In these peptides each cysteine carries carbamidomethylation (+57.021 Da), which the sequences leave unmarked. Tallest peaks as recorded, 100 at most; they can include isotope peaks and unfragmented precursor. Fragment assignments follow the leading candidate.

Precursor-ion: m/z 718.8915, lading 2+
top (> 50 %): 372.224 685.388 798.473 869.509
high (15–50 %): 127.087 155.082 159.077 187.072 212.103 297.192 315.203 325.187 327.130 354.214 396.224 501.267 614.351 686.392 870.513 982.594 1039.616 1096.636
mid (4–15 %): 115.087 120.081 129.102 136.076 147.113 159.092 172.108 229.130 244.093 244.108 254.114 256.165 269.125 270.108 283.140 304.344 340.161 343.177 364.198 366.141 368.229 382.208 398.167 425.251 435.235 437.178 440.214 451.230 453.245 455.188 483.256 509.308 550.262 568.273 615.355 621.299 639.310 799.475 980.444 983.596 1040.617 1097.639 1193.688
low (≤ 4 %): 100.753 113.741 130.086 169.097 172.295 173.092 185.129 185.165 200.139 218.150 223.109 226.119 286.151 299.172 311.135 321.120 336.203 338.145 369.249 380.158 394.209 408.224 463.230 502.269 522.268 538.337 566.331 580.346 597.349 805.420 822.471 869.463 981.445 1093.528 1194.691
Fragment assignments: y1 +K = 147.113, y2 +A = 218.150, y3 +P = 315.203, y4 +G = 372.224, y5 +E = 501.267, y6 +I = 614.351, y7 +A = 685.388, y8 +I = 798.473, y9 +A = 869.509, y10 +L = 982.594, y11 +G = 1039.616, y12 +G = 1096.636, y13 +P = 1193.688, y13^2 = 597.349, b2 +DA = 187.072, b3 +G = 244.093, b5 +PG = 398.167, b6 +G = 455.188, b7 +L = 568.273, b8 +A = 639.310, y1-18 = 129.102, y1-17 = 130.086, y2-18 = 200.139, y3-18 = 297.192, y4-18 = 354.214, y5-18 = 483.256, b5-18 = 380.158, b6-18 = 437.178, b7-18 = 550.262, b8-18 = 621.299, b10-18 = 805.420, a2 = 159.077, internal-GP-28 = 127.087, internal-GP = 155.082, internal-PA = 169.097, internal-LA = 185.129, internal-GPG = 212.103, internal-AGP = 226.119, internal-AIA = 256.165, internal-GPGG = 269.125, internal-AGPG = 283.140, internal-GGLA = 299.172, internal-PGGL = 325.187, internal-LAIA = 369.249, internal-PGGLA = 396.224, internal-PGGLAI = 509.308, y5 iso1 = 502.269, y6 iso1 = 615.355, y7 iso1 = 686.392, y8 iso1 = 799.475, y9 iso1 = 870.513, y10 iso1 = 983.596, y11 iso1 = 1040.617, y12 iso1 = 1097.639, y13 iso1 = 1194.691
Interpretation: DAGPGGLAIAIEGPAK
Match confidence: 0.99
Close rivals: nothing close
Mods: none; Mass error: +0.9 ppm; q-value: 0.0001

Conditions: Digestion protease: trypsin. MS instrument: Q Exactive.